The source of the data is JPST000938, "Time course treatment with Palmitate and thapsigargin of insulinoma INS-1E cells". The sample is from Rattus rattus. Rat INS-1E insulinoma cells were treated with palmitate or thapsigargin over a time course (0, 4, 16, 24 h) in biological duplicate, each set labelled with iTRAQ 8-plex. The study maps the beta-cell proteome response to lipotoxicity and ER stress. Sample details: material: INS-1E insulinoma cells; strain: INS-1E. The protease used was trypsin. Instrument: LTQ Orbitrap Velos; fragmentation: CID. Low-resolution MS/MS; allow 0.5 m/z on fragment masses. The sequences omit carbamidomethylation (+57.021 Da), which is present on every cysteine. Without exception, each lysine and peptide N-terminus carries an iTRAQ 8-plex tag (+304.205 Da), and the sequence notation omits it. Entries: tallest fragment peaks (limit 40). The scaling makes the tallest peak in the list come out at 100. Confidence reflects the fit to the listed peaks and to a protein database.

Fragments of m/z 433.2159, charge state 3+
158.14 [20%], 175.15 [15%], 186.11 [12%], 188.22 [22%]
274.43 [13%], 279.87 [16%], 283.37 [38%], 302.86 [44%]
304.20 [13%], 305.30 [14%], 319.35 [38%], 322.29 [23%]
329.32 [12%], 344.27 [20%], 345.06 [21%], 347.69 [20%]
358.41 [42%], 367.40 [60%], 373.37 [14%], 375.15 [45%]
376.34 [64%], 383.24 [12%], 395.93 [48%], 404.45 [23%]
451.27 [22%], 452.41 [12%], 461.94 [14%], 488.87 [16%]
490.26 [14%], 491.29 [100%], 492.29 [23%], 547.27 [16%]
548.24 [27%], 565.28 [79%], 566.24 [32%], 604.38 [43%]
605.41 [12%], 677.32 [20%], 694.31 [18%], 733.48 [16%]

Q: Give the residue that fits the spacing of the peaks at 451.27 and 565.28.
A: Peak-to-peak difference 114.01; matches asparagine (N), residue mass 114.04.

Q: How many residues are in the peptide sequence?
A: Peptide length = 8 residues.

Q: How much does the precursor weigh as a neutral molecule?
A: Subtract 1.00728 from the m/z and multiply the result by 3: 1296.626 Da.

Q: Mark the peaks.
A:
y1 175.15
y2 322.29
y3 451.27
y4 565.28
y4++ 283.37
y5 694.31
y5++ 347.69
y6++ 404.45
y7++ 461.94
b1 376.34
b2 491.29
b3 604.38
b4 733.48
b4++ 367.40
b6++ 488.87
y1-NH3 158.14
y2-H2O 304.20
y4-H2O 547.27
y4-NH3 548.24
y5-NH3 677.32
b4-H2O++ 358.41
b2 M+1 492.29
y4 M+1 566.24
b3 M+1 605.41

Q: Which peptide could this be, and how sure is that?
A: {"ADLENEM[Oxidation]R": "secure"}

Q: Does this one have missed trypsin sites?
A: No site was missed.

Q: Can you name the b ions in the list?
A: b1, b2, b3, b4 and b6.